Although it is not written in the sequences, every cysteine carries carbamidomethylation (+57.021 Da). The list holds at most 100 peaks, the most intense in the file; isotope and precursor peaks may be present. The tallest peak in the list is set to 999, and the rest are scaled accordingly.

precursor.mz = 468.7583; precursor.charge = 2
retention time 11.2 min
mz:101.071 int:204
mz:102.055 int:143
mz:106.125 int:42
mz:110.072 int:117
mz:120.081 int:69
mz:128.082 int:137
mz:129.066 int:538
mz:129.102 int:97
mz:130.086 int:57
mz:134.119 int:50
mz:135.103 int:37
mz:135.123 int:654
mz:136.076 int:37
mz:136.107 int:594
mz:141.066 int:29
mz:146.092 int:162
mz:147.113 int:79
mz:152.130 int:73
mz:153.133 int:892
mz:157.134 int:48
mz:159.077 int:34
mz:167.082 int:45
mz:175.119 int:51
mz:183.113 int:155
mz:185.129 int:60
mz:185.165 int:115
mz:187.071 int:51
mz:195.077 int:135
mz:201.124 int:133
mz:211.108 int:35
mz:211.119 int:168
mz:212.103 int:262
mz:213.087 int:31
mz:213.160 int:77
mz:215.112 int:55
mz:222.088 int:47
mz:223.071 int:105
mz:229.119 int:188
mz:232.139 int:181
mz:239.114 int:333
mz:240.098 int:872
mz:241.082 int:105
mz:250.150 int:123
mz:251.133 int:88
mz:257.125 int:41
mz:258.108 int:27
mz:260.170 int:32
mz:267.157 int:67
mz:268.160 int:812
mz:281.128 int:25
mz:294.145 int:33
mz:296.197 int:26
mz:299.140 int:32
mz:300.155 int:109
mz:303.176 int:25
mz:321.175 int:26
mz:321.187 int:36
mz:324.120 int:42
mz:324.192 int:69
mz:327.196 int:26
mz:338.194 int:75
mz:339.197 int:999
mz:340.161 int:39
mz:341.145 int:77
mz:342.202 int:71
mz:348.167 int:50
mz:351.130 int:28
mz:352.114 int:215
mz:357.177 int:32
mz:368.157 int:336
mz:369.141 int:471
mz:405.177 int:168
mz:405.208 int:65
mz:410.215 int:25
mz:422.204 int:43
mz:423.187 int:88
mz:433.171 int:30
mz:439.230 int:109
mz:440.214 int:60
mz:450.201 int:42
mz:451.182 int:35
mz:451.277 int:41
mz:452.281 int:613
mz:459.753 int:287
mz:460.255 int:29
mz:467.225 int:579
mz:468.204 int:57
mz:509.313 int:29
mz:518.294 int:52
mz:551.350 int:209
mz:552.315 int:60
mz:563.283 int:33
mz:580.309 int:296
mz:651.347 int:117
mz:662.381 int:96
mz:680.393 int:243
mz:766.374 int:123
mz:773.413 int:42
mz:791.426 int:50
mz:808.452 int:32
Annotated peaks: 153.133: y1 +K(+6.02) | 268.160: y2 +D | 339.197: y3 +A | 452.281: y4 +I | 551.350: y5 +V | 680.393: y6 +E | 808.452: y7 +Q | 257.125: b2 +QQ | 135.123: y1-H2O | 136.107: y1-NH3 | 250.150: y2-H2O | 251.133: y2-NH3 | 321.187: y3-H2O | 662.381: y6-H2O | 791.426: y7-NH3 | 239.114: b2-H2O | 240.098: b2-NH3 | 368.157: b3-H2O | 369.141: b3-NH3 | 580.309: b5-H2O | 651.347: b6-H2O | 766.374: b7-H2O | 101.071: a1 | 459.753: precursor-H2O++ | 157.134: internal-IA-CO | 159.077: internal-AD-CO | 185.129: internal-IA | 185.165: internal-VI-CO | 187.071: internal-AD | 201.124: internal-EV-CO | 211.108: internal-EV-H2O | 213.160: internal-VI | 229.119: internal-EV | 258.108: internal-QE | 300.155: internal-IAD | 324.192: internal-EVI-H2O | 342.202: internal-EVI | 357.177: internal-QEV | 102.055: Imm-E | 460.255: precursor-H2O++ M+1
Best hit: QQEVIADK(+6.02)
Chance of being right: 0.99
Elemental formula: C33[13C]6H67N11O15
Explained intensity: 65%
Bonds covered: 7 of 7
Measured neutral mass: 935.502 Da

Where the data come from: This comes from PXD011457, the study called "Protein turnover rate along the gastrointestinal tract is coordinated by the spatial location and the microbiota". Sample organism: Mus musculus. The sample: treatment: germ-free. Proteins were subjected to digestion with trypsin. Fragmented using HCD.